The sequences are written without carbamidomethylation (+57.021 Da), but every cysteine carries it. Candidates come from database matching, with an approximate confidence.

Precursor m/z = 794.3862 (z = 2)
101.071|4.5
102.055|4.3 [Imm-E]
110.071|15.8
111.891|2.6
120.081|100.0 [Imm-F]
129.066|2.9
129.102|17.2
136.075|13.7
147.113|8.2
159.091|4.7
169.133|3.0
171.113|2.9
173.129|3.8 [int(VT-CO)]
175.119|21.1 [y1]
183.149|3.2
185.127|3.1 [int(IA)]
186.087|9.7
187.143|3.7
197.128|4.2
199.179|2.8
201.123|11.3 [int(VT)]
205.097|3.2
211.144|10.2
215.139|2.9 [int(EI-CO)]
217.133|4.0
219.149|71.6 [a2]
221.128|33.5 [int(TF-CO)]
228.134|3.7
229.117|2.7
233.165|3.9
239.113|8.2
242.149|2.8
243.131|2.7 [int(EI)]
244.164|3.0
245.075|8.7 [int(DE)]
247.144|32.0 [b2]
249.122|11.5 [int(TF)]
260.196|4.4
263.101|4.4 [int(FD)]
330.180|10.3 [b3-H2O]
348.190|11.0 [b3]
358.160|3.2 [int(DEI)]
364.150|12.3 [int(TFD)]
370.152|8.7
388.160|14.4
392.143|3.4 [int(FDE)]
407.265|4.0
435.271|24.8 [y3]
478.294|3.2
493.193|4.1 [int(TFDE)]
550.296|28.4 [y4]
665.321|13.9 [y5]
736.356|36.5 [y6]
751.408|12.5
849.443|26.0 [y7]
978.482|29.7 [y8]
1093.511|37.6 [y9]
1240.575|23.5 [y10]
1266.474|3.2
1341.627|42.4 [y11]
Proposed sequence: FVTFDEIADDFIR
Confidence in the match: high, 99%
Formula: C74H106N16O23 | Mass error: -2.4 ppm | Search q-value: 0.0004 | Measured neutral mass: 1586.758 Da | Order not fixed by the main ion series: F1-V2, F11-I12

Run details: Proteolysis was carried out with trypsin. Fragmentation: HCD; instrument: Q Exactive HF.